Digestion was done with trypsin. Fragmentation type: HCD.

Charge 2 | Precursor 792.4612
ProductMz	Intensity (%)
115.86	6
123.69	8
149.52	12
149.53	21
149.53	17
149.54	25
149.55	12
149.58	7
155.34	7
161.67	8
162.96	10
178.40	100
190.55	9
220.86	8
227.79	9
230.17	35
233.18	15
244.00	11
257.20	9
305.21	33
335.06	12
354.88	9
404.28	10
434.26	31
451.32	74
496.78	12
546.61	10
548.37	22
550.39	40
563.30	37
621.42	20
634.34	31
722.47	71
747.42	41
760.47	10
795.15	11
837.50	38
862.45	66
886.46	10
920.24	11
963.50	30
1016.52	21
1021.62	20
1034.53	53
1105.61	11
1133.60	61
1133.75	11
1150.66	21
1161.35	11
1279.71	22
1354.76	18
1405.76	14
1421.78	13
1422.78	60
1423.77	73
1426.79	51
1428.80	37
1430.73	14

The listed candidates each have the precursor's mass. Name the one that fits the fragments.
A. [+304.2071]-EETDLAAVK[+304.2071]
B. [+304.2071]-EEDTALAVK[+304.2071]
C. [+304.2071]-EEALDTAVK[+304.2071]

C
Match counts for b and y ions: 10 for A, 10 for B and 15 for C.

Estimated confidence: almost certain
Peak annotations: 451.32 is y1 +K[+304.2071], 550.39 is y2 +V, 621.42 is y3 +A, 722.47 is y4 +T, 837.50 is y5 +D, 1021.62 is y7 +AL, 1150.66 is y8 +E, 434.26 is b1 +[+304.2071]-E, 563.30 is b2 +E, 634.34 is b3 +A, 747.42 is b4 +L, 862.45 is b5 +D, 963.50 is b6 +T, 1034.53 is b7 +A, 1133.60 is b8 +V, 1016.52 is b7-H2O, 1105.61 is a8, 305.21 is cleaved tag